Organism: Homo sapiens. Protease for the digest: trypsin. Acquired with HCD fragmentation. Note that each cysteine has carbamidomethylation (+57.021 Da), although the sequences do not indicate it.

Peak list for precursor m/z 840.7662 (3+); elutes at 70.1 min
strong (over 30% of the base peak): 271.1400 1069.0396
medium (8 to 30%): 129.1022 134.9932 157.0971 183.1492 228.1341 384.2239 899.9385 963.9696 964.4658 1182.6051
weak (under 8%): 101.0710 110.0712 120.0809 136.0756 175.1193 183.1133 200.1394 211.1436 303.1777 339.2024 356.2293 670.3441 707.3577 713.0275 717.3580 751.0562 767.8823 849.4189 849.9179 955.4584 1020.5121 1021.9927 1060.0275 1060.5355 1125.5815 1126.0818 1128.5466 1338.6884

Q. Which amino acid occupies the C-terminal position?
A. Arginine, R.

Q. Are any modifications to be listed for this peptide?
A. Yes, specifically carbamylation on the N-terminus.

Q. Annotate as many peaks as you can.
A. 175.1193 -> y1 +R, 303.1777 -> y2 +Q, 717.3580 -> y6, 767.8823 -> y13++, 849.4189 -> y14++ +Y, 899.9385 -> y15++ +T, 963.9696 -> y16++ +Q, 1020.5121 -> y17++ +I, 1069.0396 -> y18++ +P, 713.0275 -> y18+++, 1125.5815 -> y19++ +L, 1182.6051 -> y20++ +N, 157.0971 -> b1 +(carb)-I, 271.1400 -> b2 +N, 384.2239 -> b3 +L, 955.4584 -> y16-NH3++, 1060.0275 -> y18-H2O++, 129.1022 -> a1, 356.2293 -> a3, 183.1492 -> LP-CO internal, 200.1394 -> NL-CO internal, 211.1436 -> LP internal, 228.1341 -> NL internal, 339.2024 -> PIQ internal, 101.0710 -> immonium Q, 120.0809 -> immonium F, 136.0756 -> immonium Y, 849.9179 -> y14++ iso1, 964.4658 -> y16++ iso1, 1126.0818 -> y19++ iso1

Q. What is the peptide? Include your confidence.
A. {"(carb)-INLPIQTYSALNFRETSPEQR": "99%"}